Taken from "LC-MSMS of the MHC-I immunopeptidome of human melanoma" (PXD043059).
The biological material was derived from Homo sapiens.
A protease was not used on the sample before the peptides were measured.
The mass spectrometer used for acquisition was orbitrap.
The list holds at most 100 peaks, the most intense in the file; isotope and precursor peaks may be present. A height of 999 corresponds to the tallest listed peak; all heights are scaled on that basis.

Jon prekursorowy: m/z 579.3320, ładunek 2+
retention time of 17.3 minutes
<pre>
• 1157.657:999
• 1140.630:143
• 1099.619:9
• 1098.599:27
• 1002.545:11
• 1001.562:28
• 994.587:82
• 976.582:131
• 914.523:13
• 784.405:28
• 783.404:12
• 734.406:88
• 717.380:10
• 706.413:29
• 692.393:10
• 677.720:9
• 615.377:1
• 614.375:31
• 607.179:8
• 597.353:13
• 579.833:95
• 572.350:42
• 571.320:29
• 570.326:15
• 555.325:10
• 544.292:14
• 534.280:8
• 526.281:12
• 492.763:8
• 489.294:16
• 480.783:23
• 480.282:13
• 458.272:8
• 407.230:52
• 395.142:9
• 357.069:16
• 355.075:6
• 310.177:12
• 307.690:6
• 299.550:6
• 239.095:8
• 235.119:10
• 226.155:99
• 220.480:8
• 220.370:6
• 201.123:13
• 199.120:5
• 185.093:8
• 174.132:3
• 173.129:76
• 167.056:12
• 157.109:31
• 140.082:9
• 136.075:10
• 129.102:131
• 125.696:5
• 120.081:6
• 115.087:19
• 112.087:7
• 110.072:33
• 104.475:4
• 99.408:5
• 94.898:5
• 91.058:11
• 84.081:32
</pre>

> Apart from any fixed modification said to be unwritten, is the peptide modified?
The answer is no.

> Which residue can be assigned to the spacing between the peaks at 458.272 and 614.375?
Measured gap 156.103 versus residue mass 156.101: a match to arginine (R).

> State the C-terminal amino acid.
Residue: tyrosine (Y).

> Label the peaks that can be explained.
* 84.08 = immonium K-NH3
* 110.07 = immonium H
* 112.09 = immonium R-NH3
* 136.08 = immonium Y
* 307.69 = b(5)++
* 310.18 = y(2)
* 407.23 = y(3)
* 458.27 = b(4)
* 480.28 = b(8)-NH3++
* 526.28 = y(4)-H2O
* 544.29 = y(4)
* 570.33 = p-H2O++
* 597.35 = b(5)-NH3
* 614.38 = b(5)
* 615.38 = b(5) isotope
* 734.41 = b(6)-NH3
* 784.41 = y(6)-NH3
* 914.52 = y(7)
* 976.58 = b(8)
* 1001.56 = y(8)
* 1157.66 = p

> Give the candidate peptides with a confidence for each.
RSLTRHPKY
Confidence: firm, 99%

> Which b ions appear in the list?
b4, b5 and b8.